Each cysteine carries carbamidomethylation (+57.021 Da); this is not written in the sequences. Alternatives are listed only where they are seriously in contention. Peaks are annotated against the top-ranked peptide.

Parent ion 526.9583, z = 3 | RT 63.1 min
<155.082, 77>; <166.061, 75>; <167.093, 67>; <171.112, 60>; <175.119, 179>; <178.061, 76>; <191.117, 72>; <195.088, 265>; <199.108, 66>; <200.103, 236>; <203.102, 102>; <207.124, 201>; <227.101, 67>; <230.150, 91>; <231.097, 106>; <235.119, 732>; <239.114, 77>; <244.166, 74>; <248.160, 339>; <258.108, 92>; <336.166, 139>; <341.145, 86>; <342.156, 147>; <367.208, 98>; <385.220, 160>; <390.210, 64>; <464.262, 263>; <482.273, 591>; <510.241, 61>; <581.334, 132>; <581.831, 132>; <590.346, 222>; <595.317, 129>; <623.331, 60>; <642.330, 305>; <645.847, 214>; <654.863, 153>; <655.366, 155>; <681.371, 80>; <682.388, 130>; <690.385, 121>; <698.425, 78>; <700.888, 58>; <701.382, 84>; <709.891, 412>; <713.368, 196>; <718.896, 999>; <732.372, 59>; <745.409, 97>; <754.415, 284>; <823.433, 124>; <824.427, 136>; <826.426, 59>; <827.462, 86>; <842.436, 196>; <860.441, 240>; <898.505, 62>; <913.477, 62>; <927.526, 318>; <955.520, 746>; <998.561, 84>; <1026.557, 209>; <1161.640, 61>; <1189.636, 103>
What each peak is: 248.160 (y2); 385.220 (y3); 482.273 (y4); 682.388 (y6); 590.346 (y10++); 654.863 (y11++); 690.385 (y12++); 718.896 (y13++); 754.415 (y14++); 200.103 (b3); 230.150 (y2-H2O); 367.208 (y3-H2O); 464.262 (y4-H2O); 581.831 (y10-NH3++); 709.891 (y13-H2O++); 745.409 (y14-H2O++); 207.124 (int PH-CO); 235.119 (int PH); 239.114 (int HT); 258.108 (int GAE); 336.166 (int PHT); 655.366 (y11++ M+1)
Proposed sequence: AAGAEIRDISLPHTK (prob. 99%)
Theoretical neutral mass: 1577.8526 Da | Precursor mass error: +0.3 ppm | Intensity explained: 51% | Backbone bonds with an ion: 9 of 14 | From protein: Glutamyl-tRNA(Gln) amidotransferase subunit A (gatA, Q5LP80) | Residues: 294-308 | Taxon: Ruegeria pomeroyi

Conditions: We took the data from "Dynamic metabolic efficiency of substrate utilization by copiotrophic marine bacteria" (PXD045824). Species listed for the study: Alteromonas macleodii and Ruegeria pomeroyi DSS-3. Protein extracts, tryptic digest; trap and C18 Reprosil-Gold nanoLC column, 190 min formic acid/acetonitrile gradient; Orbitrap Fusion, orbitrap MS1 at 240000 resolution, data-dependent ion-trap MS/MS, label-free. Sample conditions: strain: DSS-3; material: cells; medium: glucose + acetate. Peptides were produced with trypsin as the protease. Acquired on Orbitrap Fusion.